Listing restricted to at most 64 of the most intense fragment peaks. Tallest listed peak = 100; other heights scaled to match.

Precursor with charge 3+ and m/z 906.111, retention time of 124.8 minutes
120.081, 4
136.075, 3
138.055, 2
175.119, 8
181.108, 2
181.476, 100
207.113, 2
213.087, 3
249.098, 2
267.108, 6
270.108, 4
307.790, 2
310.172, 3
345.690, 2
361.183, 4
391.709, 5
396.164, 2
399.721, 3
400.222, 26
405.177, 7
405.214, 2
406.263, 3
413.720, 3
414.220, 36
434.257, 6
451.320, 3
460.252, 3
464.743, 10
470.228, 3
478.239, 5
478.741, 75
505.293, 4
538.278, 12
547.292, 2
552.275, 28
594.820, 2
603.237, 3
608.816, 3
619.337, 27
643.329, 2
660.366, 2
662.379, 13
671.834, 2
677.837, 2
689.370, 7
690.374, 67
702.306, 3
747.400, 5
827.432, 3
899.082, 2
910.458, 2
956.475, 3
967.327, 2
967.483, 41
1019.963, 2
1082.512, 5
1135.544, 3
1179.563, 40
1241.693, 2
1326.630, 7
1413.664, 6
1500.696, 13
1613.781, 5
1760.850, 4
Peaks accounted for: {"175.119": "y1+", "361.183": "y3+", "460.252": "y4+", "660.366": "y6+", "747.400": "y7+", "910.458": "y8+", "967.483": "y9+", "1082.512": "y10+", "1179.563": "y11+", "1326.630": "y12+", "1413.664": "y13+", "1500.696": "y14+", "1613.781": "y15+", "1760.850": "y16+", "434.257": "b1+", "505.293": "b2+", "619.337": "b3+", "690.374": "b4+", "827.432": "b5+", "414.220": "b5++", "956.475": "b6+", "478.741": "b6++", "552.275": "b7++", "608.816": "b8++", "405.214": "b5-H2O++", "470.228": "b6-NH3++", "406.263": "a1+", "662.379": "a4+", "213.087": "int. PD", "249.098": "int. HE-H2O", "267.108": "int. HE", "270.108": "int. PDG", "120.081": "imm F", "136.075": "imm Y"}
Ranking:
#1 [TMTpro]-EANAHEFISSFPDGYSTVVGER (prob. 0.99)
Mods: a TMTpro tag on the N-terminus
Elemental formula: C114[13C]7H179N29[15N]2O40
Calculated monoisotopic mass: 2715.3101 Da
Bonds covered: 19 of 21
Species: Mus musculus
Neutral mass: 2715.311 Da

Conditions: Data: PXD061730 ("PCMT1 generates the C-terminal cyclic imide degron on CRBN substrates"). The study's record names Homo sapiens and Mus musculus. The sample: run type: fraction series; material: hippocampus; tmt channels: wild type and Crbn knockout mice (4 each); fraction: 4. Peptides were produced with trypsin as the protease. Fragmentation was carried out by HCD, with Orbitrap Eclipse as the instrument.